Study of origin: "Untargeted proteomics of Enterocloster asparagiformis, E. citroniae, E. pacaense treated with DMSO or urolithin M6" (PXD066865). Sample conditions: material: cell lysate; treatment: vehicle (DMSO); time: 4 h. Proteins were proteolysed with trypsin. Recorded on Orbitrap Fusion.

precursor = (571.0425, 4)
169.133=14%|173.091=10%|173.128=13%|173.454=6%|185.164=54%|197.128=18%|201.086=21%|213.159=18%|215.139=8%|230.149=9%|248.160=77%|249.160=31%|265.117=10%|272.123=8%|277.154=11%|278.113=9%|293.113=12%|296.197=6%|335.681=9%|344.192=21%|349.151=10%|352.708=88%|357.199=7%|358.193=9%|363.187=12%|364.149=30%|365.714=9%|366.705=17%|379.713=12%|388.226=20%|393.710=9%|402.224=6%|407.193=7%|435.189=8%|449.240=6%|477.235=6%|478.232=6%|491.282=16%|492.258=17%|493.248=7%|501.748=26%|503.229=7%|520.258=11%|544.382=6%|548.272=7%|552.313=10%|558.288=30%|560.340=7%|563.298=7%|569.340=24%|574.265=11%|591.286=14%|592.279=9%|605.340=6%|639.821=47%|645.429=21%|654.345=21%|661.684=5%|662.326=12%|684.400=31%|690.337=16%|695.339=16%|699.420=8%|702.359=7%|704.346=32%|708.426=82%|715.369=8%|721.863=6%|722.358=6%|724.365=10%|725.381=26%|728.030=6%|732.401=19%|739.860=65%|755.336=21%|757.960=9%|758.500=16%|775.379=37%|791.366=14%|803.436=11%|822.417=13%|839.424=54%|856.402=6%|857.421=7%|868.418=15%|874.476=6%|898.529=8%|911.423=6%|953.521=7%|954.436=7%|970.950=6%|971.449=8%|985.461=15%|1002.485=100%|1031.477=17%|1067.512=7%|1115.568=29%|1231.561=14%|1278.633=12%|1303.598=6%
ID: VIKNNYAAEYIYNAYKDTK (almost certain)
Modified residues: none
Formula: C105H157N25O32
Intensity explained: 60%
Order not fixed by the main ion series: T18-K19
Interpreted peaks: 173.091 [y3-H2O(2+)], 185.164 [a2], 201.086 [internal-AE], 213.159 [b2], 230.149 [y2-H2O], 248.160 [y2], 249.160 [internal-YI-CO], 265.117 [internal-EY-CO], 272.123 [internal-AAE], 277.154 [internal-YI], 278.113 [internal-NY], 293.113 [internal-EY], 349.151 [internal-NYA], 358.193 [b6-NH3(2+)], 363.187 [y3], 364.149 [internal-AEY], 366.705 [b6(2+)], 393.710 [b7-NH3(2+)], 402.224 [b7(2+)], 407.193 [internal-YKD], 435.189 [internal-YAAE], 477.235 [internal-AEYI], 491.282 [y4], 501.748 [y8(2+)], 552.313 [b5-NH3], 558.288 [y9(2+)], 569.340 [b5], 639.821 [y10(2+)], 654.345 [y5], 690.337 [y17(3+)], 695.339 [y11-H2O(2+)], 704.346 [y11(2+)], 715.369 [b6-NH3], 721.863 [b12(2+)], 722.358 [b12(2+)+i], 725.381 [y6], 728.030 [y18(3+)], 732.401 [b6], 739.860 [y12(2+)], 775.379 [y13(2+)], 803.436 [b7], 839.424 [y7], 874.476 [b8], 970.950 [y16(2+)], 971.449 [y16(2+)+i], 985.461 [y8-NH3], 1002.485 [y8], 1115.568 [y9], 1278.633 [y10]
Probable co-eluting peptide: VPVPTGSTTILTAVVKK, charge 3, m/z 571.02; its peaks: 197.128 [b2], 296.197 [b3], 544.382 [y5], 645.429 [y6], 953.521 [b10]